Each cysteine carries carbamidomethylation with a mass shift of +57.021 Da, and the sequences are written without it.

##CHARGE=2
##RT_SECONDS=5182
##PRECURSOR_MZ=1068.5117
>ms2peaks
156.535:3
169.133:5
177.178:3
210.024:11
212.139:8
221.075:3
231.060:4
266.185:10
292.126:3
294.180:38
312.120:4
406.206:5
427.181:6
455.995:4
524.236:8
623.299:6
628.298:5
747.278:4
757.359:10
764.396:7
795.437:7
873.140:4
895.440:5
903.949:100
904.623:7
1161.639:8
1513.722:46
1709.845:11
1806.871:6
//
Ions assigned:
903.949  y16++
1513.722  y13
294.180  internal VPP
1709.845  y15
757.359  y13++
524.236  b5
764.396  y6
427.181  b4
1806.871  y16
623.299  b6
895.440  y16-NH3++
231.060  b2
312.120  b3-H2O
Rank 1: DDVPPVPTTATYDTEQMKK, strong, 90%
Theoretical neutral mass: 2135.0093 Da | Precursor mass error: -0.2 ppm | Bond coverage: 6 of 18 | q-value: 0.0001 | Precursor neutral mass: 2135.009 Da | Order taken from the database: P7-D13, T14-K19

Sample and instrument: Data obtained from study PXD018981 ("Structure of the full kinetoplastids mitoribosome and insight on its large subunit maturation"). The study covers Leishmania tarentolae and Trypanosoma cruzi cruzi. Digestion of the proteins employed trypsin. The mass spectrometer was Q Exactive.